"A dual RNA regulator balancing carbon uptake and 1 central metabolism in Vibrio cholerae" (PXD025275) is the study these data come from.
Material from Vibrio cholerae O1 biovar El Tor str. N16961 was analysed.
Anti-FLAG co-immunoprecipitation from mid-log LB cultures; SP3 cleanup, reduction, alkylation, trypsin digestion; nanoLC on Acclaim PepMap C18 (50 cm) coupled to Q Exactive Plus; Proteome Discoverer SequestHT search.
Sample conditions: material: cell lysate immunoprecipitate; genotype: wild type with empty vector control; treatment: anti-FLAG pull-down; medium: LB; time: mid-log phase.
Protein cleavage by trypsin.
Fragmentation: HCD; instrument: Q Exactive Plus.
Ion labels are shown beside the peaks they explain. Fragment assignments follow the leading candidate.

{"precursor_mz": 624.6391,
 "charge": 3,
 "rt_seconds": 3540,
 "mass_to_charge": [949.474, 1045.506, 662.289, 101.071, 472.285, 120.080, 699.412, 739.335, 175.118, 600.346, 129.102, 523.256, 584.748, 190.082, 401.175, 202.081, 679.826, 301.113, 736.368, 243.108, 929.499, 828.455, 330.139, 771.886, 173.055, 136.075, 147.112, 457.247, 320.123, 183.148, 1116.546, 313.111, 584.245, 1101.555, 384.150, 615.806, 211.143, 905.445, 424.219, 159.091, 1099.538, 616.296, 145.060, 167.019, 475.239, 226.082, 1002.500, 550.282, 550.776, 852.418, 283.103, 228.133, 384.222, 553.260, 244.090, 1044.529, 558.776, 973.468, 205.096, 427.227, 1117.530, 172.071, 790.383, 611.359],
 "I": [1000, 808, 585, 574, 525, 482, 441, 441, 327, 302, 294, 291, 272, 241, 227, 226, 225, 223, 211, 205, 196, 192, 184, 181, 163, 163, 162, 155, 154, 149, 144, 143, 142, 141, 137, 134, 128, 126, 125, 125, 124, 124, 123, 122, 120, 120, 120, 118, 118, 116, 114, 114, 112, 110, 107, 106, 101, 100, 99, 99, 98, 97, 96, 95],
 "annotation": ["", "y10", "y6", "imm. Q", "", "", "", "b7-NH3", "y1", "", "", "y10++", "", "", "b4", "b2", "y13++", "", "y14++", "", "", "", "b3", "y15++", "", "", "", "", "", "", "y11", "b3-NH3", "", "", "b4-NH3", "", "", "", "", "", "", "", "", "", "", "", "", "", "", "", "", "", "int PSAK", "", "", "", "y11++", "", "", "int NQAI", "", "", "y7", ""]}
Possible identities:
#1 SNQAINQAPSAKPSGMDR (99%)
Modified residues: none
Precursor mass error: -0.0 ppm
Cleavages seen: 9 of 17
Protein match: Aminobenzoyl-glutamate transport protein (VC_0863, Q9KTN8)
Protein positions: 2-19
Neutral mass: 1870.895 Da
Order not fixed by the main ion series: S1-N2, N6-Q7, P9-A11, P13-D17